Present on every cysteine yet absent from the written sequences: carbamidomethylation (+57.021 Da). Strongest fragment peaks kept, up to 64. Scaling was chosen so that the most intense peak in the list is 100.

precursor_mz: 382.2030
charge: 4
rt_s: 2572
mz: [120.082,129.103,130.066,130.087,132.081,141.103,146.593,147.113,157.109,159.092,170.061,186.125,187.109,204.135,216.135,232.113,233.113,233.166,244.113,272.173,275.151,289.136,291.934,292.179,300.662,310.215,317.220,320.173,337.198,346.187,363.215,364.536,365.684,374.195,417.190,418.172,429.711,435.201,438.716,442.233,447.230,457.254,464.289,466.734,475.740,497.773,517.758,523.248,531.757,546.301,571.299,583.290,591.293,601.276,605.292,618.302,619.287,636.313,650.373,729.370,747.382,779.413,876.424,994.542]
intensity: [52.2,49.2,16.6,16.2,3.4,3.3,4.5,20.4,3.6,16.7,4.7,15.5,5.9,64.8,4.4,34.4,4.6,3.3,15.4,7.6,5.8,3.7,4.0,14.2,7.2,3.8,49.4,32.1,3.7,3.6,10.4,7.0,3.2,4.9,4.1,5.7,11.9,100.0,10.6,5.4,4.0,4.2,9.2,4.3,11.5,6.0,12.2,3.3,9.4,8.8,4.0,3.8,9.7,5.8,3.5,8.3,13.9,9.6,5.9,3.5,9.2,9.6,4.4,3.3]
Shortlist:
  RYDPSKEWFLGK (secure)
Modified residues: none
Molecular formula: C72H104N18O19
Theoretical neutral mass: 1524.7725 Da
Error: +6.8 ppm
Explained intensity: 74%
Source protein: Beta-1,3-glucosyltransferase (B3GLCT, Q6Y288)
Location: 148-159
Organism: Homo sapiens
Precursor neutral mass: 1524.783 Da
Order not shown by the fragments: R1-Y2
Ions assigned: [(120.082, "immonium F"), (129.103, "y1-H2O"), (130.087, "y1-NH3"), (147.113, "y1"), (159.092, "immonium W"), (186.125, "y2-H2O"), (187.109, "y2-NH3"), (204.135, "y2"), (216.135, "internal-SK"), (292.179, "a2"), (317.220, "y3"), (320.173, "b2"), (364.536, "y9^3"), (365.684, "b6-NH3^2"), (374.195, "b6^2"), (417.190, "b3-H2O"), (418.172, "b3-NH3"), (429.711, "b7-H2O^2"), (435.201, "b3"), (438.716, "b7^2"), (442.233, "internal-PSKE"), (464.289, "y4"), (497.773, "y8^2"), (523.248, "b8-NH3^2"), (531.757, "b8^2"), (546.301, "y9^2"), (591.293, "a5"), (601.276, "b5-H2O"), (605.292, "b9^2"), (619.287, "b5"), (650.373, "y5"), (729.370, "b6-H2O"), (747.382, "b6"), (779.413, "y6"), (876.424, "b7"), (994.542, "y8")]

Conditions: Organism of origin: Homo sapiens. Proteolysis: trypsin. How were the ions fragmented? By HCD.